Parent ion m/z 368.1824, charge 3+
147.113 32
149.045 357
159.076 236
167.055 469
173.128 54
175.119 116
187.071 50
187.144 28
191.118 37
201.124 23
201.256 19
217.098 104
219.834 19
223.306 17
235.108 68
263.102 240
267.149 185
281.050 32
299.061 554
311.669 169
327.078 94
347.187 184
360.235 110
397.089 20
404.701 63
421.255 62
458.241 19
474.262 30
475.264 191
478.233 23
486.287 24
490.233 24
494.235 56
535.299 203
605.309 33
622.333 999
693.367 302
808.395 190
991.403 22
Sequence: FFDAFDRGK (99%)
Chemical formula: C52H71N13O14
Calculated monoisotopic mass: 1101.5243 Da
Intensity explained: 56%
Bonds covered: 7 of 8
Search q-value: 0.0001
Interpreted peaks:
147.11 → y1
360.24 → y3
475.26 → y4
622.33 → y5
311.67 → y5++
693.37 → y6
347.19 → y6++
808.40 → y7
404.70 → y7++
478.23 → y8++
605.31 → y5-NH3
267.15 → a2
159.08 → int. DA-CO
187.07 → int. DA
235.11 → int. FD-CO
263.10 → int. FD

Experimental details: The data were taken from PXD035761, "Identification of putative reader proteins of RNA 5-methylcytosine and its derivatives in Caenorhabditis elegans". Sample species: Caenorhabditis elegans. Conditions of this sample: material: whole worm lysate, RNA bait pulldown; time: gravid adult; medium: NGM plates with E. coli HB101. The digesting enzyme was trypsin. The mass spectrometer was Q Exactive. Note that fragments of known charge are reported as if singly charged.